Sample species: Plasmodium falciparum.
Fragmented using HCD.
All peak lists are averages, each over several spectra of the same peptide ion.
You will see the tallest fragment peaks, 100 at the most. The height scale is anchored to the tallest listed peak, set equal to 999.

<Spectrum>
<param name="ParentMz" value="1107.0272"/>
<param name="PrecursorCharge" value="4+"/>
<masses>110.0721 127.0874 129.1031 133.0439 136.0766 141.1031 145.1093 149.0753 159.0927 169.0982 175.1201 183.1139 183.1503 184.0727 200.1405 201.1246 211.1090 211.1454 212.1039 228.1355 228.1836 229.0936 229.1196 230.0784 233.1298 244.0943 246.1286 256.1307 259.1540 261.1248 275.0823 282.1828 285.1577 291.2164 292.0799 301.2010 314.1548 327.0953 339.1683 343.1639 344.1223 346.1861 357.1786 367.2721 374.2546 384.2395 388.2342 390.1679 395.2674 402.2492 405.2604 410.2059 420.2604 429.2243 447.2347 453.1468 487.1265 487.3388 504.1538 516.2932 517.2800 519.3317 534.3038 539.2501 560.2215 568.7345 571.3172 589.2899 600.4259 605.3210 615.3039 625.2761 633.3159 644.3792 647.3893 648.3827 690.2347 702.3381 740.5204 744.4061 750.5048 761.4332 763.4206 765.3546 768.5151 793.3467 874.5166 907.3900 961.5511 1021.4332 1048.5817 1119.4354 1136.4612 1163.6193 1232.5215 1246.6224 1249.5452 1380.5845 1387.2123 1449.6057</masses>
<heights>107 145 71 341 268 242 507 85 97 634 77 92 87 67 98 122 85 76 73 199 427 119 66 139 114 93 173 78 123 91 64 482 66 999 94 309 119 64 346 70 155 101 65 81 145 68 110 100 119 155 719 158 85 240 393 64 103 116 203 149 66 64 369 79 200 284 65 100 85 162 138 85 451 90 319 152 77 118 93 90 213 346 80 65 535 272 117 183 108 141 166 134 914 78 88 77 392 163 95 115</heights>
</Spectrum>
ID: [iTRAQ4plex]-NSTWC[Carbamidomethyl]NNDLMC[Carbamidomethyl]LPAILTK[iTRAQ4plex]PYEC[Carbamidomethyl]YEDSSLNLENK[iTRAQ4plex] [high]
Mods: an iTRAQ 4-plex tag on the N-terminus, carbamidomethylation on C5, carbamidomethylation on C11, an iTRAQ 4-plex tag on K18, carbamidomethylation on C22 and an iTRAQ 4-plex tag on K33; Elemental formula: C182[13C]9H298N47[15N]3O62S4; Calculated monoisotopic mass: 4424.0799 Da; Intensity explained: 76%; Bond coverage: 19 of 32
Labelled peaks: 291.2164 (y1) | 1136.4612 (b8) | 405.2604 (y2) | 169.0982 (int(PA)) | 768.5151 (int(PAILTK[iTRAQ4plex])) | 145.1093 (whole tag) | 282.1828 (int(LPA)) | 633.3159 (b4) | 447.2347 (b3) | 1249.5452 (b9) | 534.3038 (y3) | 761.4332 (y5) | 339.1683 (int(NLE-H2O)) | 133.0439 (imm. C(cam)) | 647.3893 (y4) | 793.3467 (b5) | 136.0766 (imm. Y) | 141.1031 (int(PA-CO)) | 429.2243 (b3-H2O) | 504.1538 (int(C[Carbamidomethyl]NND)) | 228.1355 (int(LN)) | 907.3900 (b6) | 1048.5817 (y8) | 1380.5845 (b10) | 605.3210 (a4) | 344.1223 (int(NND)) | 648.3827 (y4 isotope) | 516.2932 (y3-H2O) | 374.2546 (int(TK[iTRAQ4plex])) | 1021.4332 (b7) | 230.0784 (int(ND)) | 615.3039 (b4-H2O) | 1119.4354 (b8-NH3) | 259.1540 (b1) | 201.1246 (int(SL)) | 395.2674 (int(LPAI)) | 229.0936 (int(NN)) | 874.5166 (y6) | 487.3388 (int(LTK[iTRAQ4plex])) | 233.1298 (int(PY-CO)) | 388.2342 (y2-NH3) | 961.5511 (y7) | 346.1861 (b2) | 390.1679 (int(PYE)) | 200.1405 (int(LN-CO)) | 159.0927 (imm. W) | 292.0799 (int(MC[Carbamidomethyl])) | 244.0943 (int(EN)) | 183.1139 (int(SL-H2O)) | 261.1248 (int(PY)) | 744.4061 (y5-NH3) | 1232.5215 (b9-NH3) | 183.1503 (int(LP-CO)) | 600.4259 (int(ILTK[iTRAQ4plex])) | 1163.6193 (y9) | 211.1454 (int(LP)) | 343.1639 (int(NDL)) | 229.1196 (int(DL)) | 517.2800 (y3-NH3) | 765.3546 (a5) | 357.1786 (int(NLE)) | 453.1468 (int(YEC[Carbamidomethyl])) | 275.0823 (int(C[Carbamidomethyl]N))